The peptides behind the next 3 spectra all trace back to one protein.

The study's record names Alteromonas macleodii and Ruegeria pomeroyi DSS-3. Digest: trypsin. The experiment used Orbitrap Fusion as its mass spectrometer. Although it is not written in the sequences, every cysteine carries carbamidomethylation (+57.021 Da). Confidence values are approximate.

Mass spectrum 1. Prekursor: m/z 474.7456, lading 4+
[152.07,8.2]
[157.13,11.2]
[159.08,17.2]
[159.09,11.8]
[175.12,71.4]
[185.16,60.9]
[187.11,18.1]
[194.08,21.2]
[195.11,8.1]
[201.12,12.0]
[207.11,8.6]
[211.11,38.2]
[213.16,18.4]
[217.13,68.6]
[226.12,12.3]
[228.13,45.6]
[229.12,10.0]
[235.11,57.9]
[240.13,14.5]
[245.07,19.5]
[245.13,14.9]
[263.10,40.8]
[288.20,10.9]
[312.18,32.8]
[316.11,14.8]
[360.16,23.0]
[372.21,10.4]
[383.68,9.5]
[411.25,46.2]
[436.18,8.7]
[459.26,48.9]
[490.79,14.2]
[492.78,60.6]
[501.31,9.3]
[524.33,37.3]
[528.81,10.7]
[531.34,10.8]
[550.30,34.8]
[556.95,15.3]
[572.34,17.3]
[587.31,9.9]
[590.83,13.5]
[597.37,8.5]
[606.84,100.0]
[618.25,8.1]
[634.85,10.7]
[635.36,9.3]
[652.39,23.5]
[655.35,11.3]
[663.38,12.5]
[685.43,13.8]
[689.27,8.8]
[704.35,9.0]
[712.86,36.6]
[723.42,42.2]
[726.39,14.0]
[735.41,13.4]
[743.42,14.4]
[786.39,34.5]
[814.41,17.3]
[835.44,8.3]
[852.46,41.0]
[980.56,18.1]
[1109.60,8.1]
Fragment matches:
175.12 y1 +R
312.18 y2 +H
411.25 y3 +V
524.33 y4 +L
652.39 y5 +Q
723.42 y6 +A
852.46 y7 +E
980.56 y8 +K
490.79 y8(2+)
1109.60 y9 +E
590.83 y10(2+) +A
655.35 y11(2+) +E
712.86 y12(2+) +D
786.39 y13(2+) +F
556.95 y14(3+) +P
228.13 b2 +VQ
635.36 y5-NH3
835.44 y7-NH3
704.35 y12-NH3(2+)
211.11 b2-NH3
316.11 int DEA
360.16 int PFD
689.27 int PFDEAE
What it could be:
  VQPFDEAEKEAQLVHR: high

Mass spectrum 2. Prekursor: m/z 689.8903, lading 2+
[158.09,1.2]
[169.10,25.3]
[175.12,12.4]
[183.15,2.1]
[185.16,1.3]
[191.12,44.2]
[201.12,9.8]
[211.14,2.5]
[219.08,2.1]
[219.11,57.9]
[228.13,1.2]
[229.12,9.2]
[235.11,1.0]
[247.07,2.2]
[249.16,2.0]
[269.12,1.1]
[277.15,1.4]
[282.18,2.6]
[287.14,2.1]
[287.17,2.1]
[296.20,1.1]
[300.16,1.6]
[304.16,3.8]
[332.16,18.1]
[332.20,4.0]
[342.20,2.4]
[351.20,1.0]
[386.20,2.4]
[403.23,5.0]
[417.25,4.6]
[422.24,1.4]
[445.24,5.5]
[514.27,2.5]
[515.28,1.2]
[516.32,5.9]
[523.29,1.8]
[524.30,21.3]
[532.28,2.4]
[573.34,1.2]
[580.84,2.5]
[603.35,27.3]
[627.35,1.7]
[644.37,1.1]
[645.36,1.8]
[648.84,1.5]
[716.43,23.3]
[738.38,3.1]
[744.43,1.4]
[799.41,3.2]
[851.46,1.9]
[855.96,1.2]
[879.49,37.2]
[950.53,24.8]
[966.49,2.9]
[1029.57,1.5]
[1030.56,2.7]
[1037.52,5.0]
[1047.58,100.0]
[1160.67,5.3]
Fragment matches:
175.12 y1 +R
304.16 y2 +E
403.23 y3 +V
516.32 y4 +L
603.35 y5 +S
716.43 y6 +L
879.49 y7 +Y
950.53 y8 +A
1047.58 y9 +P
524.30 y9(2+)
1160.67 y10 +L
580.84 y10(2+)
219.11 b2 +AF
332.20 b3 +L
158.09 y1-NH3
287.14 y2-NH3
386.20 y3-NH3
1029.57 y9-H2O
1030.56 y9-NH3
645.36 y11-H2O(2+)
191.12 a2
169.10 int PA
183.15 int LP-CO
201.12 int LS
211.14 int LP
229.12 int VE
235.11 int AY
249.16 int YL-CO
277.15 int YL
282.18 int LPA
332.16 int PAY
342.20 int LVE
445.24 int LPAY
532.28 int PAYLS
What it could be:
  AFLPAYLSLVER: high

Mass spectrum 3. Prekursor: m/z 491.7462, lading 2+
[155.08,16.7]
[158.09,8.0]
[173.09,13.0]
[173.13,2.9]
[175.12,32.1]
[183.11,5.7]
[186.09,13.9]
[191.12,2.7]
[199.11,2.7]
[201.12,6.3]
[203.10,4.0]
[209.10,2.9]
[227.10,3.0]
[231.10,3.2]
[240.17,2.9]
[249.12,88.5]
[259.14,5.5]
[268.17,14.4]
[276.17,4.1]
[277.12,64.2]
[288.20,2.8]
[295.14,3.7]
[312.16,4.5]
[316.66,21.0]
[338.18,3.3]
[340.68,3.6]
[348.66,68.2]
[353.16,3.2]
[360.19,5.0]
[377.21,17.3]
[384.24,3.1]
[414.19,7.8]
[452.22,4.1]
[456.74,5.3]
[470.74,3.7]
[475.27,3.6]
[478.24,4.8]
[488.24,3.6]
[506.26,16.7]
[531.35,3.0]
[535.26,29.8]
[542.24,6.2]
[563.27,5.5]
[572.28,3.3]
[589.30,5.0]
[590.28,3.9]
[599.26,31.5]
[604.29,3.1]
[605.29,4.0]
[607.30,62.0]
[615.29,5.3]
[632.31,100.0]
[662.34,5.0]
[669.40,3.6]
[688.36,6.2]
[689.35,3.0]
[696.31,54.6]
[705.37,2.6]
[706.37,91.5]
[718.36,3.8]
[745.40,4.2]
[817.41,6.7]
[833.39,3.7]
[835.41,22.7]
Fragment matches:
175.12 y1 +R
276.17 y2 +T
377.21 y3 +T
506.26 y4 +E
607.30 y5 +T
706.37 y6 +V
835.41 y7 +E
277.12 b2 +FE
158.09 y1-NH3
259.14 y2-NH3
360.19 y3-NH3
488.24 y4-H2O
589.30 y5-H2O
688.36 y6-H2O
689.35 y6-NH3
817.41 y7-H2O
249.12 a2
173.13 int VT-CO
183.11 int VT-H2O
201.12 int VT
203.10 int TT
231.10 int TE
What it could be:
  FEVTETTR: high

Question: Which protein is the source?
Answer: coproporphyrinogen oxidase (hemF, Q5LMB0, Ruegeria pomeroyi).

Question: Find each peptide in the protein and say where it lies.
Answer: FEVTETTR (44-51), AFLPAYLSLVER (227-238), VQPFDEAEKEAQLVHR (241-256).

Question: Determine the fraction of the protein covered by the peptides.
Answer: 36 of its 294 residues (12%).